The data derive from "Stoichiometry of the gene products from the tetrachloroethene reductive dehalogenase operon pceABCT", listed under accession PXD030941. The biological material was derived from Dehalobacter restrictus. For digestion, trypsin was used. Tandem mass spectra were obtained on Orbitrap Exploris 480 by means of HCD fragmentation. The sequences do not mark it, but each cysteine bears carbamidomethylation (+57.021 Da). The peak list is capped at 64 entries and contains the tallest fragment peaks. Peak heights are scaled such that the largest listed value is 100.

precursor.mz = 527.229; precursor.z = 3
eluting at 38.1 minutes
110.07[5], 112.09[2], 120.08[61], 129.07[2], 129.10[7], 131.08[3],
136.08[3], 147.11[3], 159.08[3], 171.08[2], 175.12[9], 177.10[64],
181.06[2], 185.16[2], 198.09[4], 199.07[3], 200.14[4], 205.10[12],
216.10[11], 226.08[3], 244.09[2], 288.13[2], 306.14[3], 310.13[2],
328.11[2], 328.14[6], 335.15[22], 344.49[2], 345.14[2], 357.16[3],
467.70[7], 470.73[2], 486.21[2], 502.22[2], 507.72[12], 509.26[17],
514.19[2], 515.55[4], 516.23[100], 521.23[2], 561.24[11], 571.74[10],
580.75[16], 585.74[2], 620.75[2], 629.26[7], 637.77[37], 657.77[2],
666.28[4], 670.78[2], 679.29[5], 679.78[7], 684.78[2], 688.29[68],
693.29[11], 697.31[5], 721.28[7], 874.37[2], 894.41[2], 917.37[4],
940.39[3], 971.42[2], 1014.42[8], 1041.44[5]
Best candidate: GFTNEPGRCPECR
Conf.: high, 99%
Modified residues: only the fixed ones
Theoretical neutral mass: 1578.6667 Da
Matched intensity: 81%
Cleavages seen: 9 of 12
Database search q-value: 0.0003
Stretches of unproven order: G1-F2, G7-R8, P10-E11
Marked peaks:
110.07[5] [unassigned], 112.09[2] [R-NH3 immonium], 120.08[61] [F immonium], 129.07[2] [unassigned], 129.10[7] [unassigned], 131.08[3] [unassigned],
136.08[3] [unassigned], 147.11[3] [unassigned], 159.08[3] [unassigned], 171.08[2] [unassigned], 175.12[9] [y1], 177.10[64] [a2],
181.06[2] [unassigned], 185.16[2] [unassigned], 198.09[4] [int. TN-H2O], 199.07[3] [unassigned], 200.14[4] [unassigned], 205.10[12] [b2],
216.10[11] [int. TN], 226.08[3] [int. NE-H2O], 244.09[2] [int. NE], 288.13[2] [b3-H2O], 306.14[3] [b3], 310.13[2] [unassigned],
328.11[2] [unassigned], 328.14[6] [unassigned], 335.15[22] [y2], 344.49[2] [unassigned], 345.14[2] [int. TNE], 357.16[3] [unassigned],
467.70[7] [y7++], 470.73[2] [unassigned], 486.21[2] [unassigned], 502.22[2] [unassigned], 507.72[12] [y8-NH3++], 509.26[17] [unassigned],
514.19[2] [unassigned], 515.55[4] [unassigned], 516.23[100] [y8++], 521.23[2] [precursor-H2O+++], 561.24[11] [y4], 571.74[10] [y9-H2O++],
580.75[16] [y9++], 585.74[2] [unassigned], 620.75[2] [unassigned], 629.26[7] [b6-NH3], 637.77[37] [y10++], 657.77[2] [unassigned],
666.28[4] [unassigned], 670.78[2] [unassigned], 679.29[5] [y11-H2O++], 679.78[7] [y11-NH3++], 684.78[2] [unassigned], 688.29[68] [y11++],
693.29[11] [unassigned], 697.31[5] [int. PGRCPE], 721.28[7] [y5], 874.37[2] [unassigned], 894.41[2] [unassigned], 917.37[4] [y7-NH3],
940.39[3] [unassigned], 971.42[2] [unassigned], 1014.42[8] [y8-NH3], 1041.44[5] [unassigned]